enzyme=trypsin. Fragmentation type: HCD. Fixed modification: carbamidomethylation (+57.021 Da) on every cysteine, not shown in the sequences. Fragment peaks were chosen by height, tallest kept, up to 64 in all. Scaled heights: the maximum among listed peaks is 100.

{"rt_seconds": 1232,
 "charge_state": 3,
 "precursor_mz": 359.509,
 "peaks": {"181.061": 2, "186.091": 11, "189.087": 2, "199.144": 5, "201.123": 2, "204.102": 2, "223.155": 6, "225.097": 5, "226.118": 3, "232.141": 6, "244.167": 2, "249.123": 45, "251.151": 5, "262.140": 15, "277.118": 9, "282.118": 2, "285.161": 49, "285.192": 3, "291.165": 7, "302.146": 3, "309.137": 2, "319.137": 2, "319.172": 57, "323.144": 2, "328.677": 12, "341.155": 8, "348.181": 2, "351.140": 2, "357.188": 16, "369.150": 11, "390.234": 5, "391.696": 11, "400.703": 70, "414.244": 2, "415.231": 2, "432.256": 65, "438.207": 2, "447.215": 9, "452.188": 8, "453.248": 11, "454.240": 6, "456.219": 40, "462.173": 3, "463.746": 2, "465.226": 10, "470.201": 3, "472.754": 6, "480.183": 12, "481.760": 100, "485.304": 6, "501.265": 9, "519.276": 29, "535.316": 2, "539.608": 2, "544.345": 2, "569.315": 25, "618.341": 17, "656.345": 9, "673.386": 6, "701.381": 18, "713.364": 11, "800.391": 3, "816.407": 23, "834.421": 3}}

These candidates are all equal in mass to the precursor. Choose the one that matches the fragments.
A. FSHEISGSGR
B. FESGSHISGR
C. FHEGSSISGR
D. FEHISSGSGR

Best fit: B

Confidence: 99%
Peak identities: 201.123 [int(IS)], 223.155 [int(HI-CO)], 225.097 [int(SH)], 232.141 [y2], 249.123 [a2], 251.151 [int(HI)], 277.118 [b2], 282.118 [int(GSH)], 285.161 [y5++], 302.146 [y3-NH3], 319.172 [y3], 328.677 [y6++], 348.181 [y7-H2O++], 357.188 [y7++], 369.150 [int(SGSH)], 391.696 [y8-H2O++], 400.703 [y8++], 414.244 [y4-H2O], 415.231 [y4-NH3], 432.256 [y4], 456.219 [y9-H2O++], 465.226 [y9++], 569.315 [y5], 656.345 [y6], 713.364 [y7]